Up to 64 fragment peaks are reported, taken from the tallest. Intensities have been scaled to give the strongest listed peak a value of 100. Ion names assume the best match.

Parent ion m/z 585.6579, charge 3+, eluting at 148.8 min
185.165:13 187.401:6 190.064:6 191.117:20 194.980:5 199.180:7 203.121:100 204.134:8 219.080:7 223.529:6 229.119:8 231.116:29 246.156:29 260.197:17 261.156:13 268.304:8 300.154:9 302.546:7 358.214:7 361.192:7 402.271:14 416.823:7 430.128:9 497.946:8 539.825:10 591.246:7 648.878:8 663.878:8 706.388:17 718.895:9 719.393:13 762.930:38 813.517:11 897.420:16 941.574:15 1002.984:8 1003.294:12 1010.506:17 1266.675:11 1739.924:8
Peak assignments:
y(2) 260.20
y(4) 402.27
y(8) 813.52
y(9) 941.57
y(10)^2 539.83
y(12)^2 648.88
y(13)^2 706.39
y(14)^2 762.93
b(2) 231.12
a(2) 203.12
internal-ID 229.12
internal-IDA 300.15
Sequence: MVIDAFHQQGIIAALK (0.99)
Modified residues: none | Theoretical neutral mass: 1753.9549 Da | Precursor mass error: -1.7 ppm | Protein match: Glycosyl hydrolase, family 3 (CT0090, Q8KG78) | Residues: 193-208 | Protein's organism: Chlorobaculum tepidum | Observed mass: 1753.952 Da

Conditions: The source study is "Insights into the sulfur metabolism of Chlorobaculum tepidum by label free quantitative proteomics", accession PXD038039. The sample derives from Chlorobaculum tepidum TLS. Sample conditions: material: whole cell lysate; time: 40 hours post incubation. Protein digestion was performed with trypsin. The experiment used HCD for fragmentation.